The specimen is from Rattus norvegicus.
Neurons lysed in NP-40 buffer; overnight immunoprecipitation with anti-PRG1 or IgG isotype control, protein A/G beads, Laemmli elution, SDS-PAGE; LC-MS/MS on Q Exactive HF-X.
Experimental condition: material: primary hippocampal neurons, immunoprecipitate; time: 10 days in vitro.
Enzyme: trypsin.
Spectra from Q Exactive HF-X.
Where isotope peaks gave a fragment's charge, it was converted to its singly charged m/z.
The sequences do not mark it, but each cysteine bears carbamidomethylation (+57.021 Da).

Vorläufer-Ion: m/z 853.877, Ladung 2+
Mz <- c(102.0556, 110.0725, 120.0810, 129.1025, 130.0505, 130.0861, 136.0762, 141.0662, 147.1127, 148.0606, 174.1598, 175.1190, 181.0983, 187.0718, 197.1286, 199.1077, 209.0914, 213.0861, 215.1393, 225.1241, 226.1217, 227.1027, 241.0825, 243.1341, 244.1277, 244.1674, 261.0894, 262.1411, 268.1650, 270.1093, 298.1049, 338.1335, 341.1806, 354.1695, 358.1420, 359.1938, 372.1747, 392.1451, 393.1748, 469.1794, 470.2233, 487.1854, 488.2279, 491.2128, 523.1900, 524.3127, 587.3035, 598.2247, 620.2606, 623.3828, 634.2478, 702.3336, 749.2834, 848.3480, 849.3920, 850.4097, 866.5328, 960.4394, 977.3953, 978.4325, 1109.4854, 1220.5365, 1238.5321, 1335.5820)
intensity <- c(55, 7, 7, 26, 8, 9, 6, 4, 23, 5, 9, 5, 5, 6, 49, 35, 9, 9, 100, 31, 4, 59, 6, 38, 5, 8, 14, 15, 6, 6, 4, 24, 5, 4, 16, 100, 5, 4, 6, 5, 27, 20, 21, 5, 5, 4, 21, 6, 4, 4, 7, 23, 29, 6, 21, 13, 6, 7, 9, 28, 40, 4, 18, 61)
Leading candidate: ELEPEMEFDVEPDK (confidence 0.99)
Mods: none | Formula: C74H111N15O29S | Species: Rattus norvegicus
Identified fragments: 102.0556 a1 | 120.0810 immonium F | 129.1025 y1-H2O | 130.0861 y1-NH3 | 147.1127 y1 | 199.1077 internal-EP-CO | 209.0914 internal-EP-H2O | 213.0861 internal-PD | 215.1393 a2 | 225.1241 b2-H2O | 227.1027 internal-EP | 243.1341 b2 | 244.1277 y2-H2O | 261.0894 internal-EM | 262.1411 y2 | 341.1806 y3-H2O | 354.1695 b3-H2O | 358.1420 internal-PEM | 359.1938 y3 | 372.1747 b3 | 392.1451 internal-EFD | 470.2233 y4-H2O | 487.1854 internal-EPEM | 488.2279 y4 | 491.2128 internal-EFDV | 523.1900 internal-MEFD | 587.3035 y5 | 702.3336 y6 | 749.2834 internal-PEMEFD | 849.3920 y7 | 960.4394 y8-H2O | 978.4325 y8 | 1109.4854 y9 | 1220.5365 y10-H2O | 1238.5321 y10 | 1335.5820 y11